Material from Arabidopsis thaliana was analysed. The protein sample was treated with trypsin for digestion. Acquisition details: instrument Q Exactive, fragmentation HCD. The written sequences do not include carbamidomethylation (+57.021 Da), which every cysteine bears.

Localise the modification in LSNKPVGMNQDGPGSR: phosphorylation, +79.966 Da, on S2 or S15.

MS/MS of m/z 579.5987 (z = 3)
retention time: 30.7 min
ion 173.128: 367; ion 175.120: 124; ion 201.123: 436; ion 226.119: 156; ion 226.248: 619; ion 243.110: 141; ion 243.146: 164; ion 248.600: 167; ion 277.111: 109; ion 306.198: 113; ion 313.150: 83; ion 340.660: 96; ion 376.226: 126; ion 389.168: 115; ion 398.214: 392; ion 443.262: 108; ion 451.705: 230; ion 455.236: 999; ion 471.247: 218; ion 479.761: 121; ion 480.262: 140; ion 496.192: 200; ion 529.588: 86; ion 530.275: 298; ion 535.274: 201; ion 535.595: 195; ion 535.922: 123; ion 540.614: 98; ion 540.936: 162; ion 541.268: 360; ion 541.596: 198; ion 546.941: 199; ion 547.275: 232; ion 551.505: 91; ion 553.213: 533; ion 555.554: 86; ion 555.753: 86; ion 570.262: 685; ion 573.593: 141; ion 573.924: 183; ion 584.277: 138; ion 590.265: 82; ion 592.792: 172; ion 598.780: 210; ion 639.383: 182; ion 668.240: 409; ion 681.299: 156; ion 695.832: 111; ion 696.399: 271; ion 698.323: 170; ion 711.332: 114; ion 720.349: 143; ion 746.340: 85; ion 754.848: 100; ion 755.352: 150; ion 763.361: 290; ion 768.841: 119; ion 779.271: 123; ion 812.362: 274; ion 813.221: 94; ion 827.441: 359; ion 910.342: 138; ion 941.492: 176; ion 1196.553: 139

The modified residue is S15: LSNKPVGMNQDGPGS[Phospho]R. ion(s): b2 at 201.123, y5 at 553.213 and y6 at 668.240 | fits: S15 | does not fit: S2.

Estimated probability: 99%
Interpreted peaks:
173.128 → a2
175.120 → y1
201.123 → b2
243.110 → int(NQ)
243.146 → int(NK)
248.600 → y4 2+
277.111 → y5 2+
398.214 → y4-H3PO4
443.262 → b4
455.236 → y5-H3PO4
471.247 → b9 2+
496.192 → y4
535.274 → b10 2+
546.941 → precursor-H3PO4 3+
547.275 → precursor-H3PO4 3+ iso1
553.213 → y5
570.262 → y6-H3PO4
573.593 → precursor-H2O 3+
573.924 → precursor-NH3 3+
584.277 → b11-NH3 2+
592.792 → b11 2+
598.780 → y12-H3PO4 2+
639.383 → b6
668.240 → y6
696.399 → b7
698.323 → y7-H3PO4
763.361 → y15-H3PO4 2+
768.841 → y14 2+
779.271 → y7-NH3
827.441 → b8
910.342 → y8
941.492 → b9
1196.553 → y12-H3PO4